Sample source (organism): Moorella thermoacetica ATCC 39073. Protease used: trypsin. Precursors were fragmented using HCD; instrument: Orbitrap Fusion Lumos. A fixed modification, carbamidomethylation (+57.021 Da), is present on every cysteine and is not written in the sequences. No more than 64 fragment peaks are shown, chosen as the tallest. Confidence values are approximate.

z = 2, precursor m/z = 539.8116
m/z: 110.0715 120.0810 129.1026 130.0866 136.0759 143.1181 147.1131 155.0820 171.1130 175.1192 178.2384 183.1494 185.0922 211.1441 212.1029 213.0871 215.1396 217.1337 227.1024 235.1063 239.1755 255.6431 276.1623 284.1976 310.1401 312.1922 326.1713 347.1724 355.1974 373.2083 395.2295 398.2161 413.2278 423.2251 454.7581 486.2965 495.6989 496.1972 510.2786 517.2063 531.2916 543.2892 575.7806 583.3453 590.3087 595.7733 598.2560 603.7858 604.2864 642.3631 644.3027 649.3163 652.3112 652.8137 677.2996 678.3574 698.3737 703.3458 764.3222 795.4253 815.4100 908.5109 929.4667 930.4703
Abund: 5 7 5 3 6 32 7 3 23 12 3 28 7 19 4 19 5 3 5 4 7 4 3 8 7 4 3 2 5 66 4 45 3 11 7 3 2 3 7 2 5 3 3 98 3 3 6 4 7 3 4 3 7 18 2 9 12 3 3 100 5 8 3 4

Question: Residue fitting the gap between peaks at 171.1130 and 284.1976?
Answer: Taking the difference yields 113.0846, in agreement with leucine or isoleucine (L/I), residue mass 113.0841.

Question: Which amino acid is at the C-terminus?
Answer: K = lysine.

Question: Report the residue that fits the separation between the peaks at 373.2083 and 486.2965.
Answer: Subtraction gives 113.0882, which matches the residue mass of leucine or isoleucine (L/I) (113.0841).

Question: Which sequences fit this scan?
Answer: GLLPDPLPEK
Probability correct: 99%
Other contenders: none

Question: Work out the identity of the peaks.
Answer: 147.11 is y1, 373.21 is y3, 486.30 is y4, 583.35 is y5, 698.37 is y6, 795.43 is y7, 398.22 is y7^2, 908.51 is y8, 454.76 is y8^2, 171.11 is b2, 284.20 is b3, 129.10 is y1-H2O, 130.09 is y1-NH3, 355.20 is y3-H2O, 143.12 is a2, 183.15 is internal LP-CO, 185.09 is internal PD-CO, 211.14 is internal LP, 213.09 is internal PD, 227.10 is internal PE, 310.14 is internal PDP, 326.17 is internal LPD, 423.23 is internal LPDP, 649.32 is internal PDPLPE

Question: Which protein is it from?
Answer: Glutamate--tRNA ligase (gltX, Q2RJE3), residues 346 to 355 (not unique: other genes encoding it, 1).

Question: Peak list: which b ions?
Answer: b2 and b3.

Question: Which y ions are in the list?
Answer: y1, y3, y4, y5, y6, y7 and y8.